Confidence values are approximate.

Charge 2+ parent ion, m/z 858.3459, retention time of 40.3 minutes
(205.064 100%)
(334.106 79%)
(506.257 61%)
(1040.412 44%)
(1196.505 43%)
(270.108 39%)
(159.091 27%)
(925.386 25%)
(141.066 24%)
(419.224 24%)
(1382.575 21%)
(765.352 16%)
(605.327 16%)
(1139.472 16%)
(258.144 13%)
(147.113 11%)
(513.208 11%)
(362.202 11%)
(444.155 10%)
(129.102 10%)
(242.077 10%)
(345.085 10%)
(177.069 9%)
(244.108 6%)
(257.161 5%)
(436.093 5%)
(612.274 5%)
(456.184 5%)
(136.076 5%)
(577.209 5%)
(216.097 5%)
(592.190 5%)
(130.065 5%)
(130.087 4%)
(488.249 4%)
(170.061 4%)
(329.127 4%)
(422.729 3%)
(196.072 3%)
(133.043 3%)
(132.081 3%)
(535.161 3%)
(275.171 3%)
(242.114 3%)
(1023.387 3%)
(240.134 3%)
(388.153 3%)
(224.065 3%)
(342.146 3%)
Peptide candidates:
1) M(+15.99)GEWGVDC(+57.02)C(+57.02)VSGSQK (99%)
Calculated mass: 1714.6749 Da
Share of listed intensity explained: 90%
Bonds covered: 13 of 14
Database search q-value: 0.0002
Order taken from the database: M1-G2
Interpreted peaks:
129.10 → y1-H2O
130.09 → y1-NH3
133.04 → imm C(cam)
141.07 → b2-CH4SO
147.11 → y1
159.09 → imm W
177.07 → a2
205.06 → b2
216.10 → int. SQ
244.11 → int. WG
257.16 → y2-H2O
258.14 → y2-NH3
270.11 → b3-CH4SO
275.17 → y2
334.11 → b3
362.20 → y3
419.22 → y4
436.09 → int. DC(+57.02)C(+57.02)
456.18 → b4-CH4SO
488.25 → y5-H2O
506.26 → y5
513.21 → b5-CH4SO
535.16 → int. VDC(+57.02)C(+57.02)
577.21 → b5
605.33 → y6
612.27 → b6-CH4SO
765.35 → y7
925.39 → y8
1023.39 → y9-NH3
1040.41 → y9
1139.47 → y10
1196.51 → y11
1382.58 → y12

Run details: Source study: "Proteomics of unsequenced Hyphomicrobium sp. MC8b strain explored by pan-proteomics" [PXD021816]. Organism(s): Hyphomicrobium sp. MC8b. Sample conditions: strain: MC8b; material: cells; medium: mineral minimal medium; time: exponential phase; genome: PRJEB40967. Protease for the digest: trypsin. Data acquired on Q Exactive HF.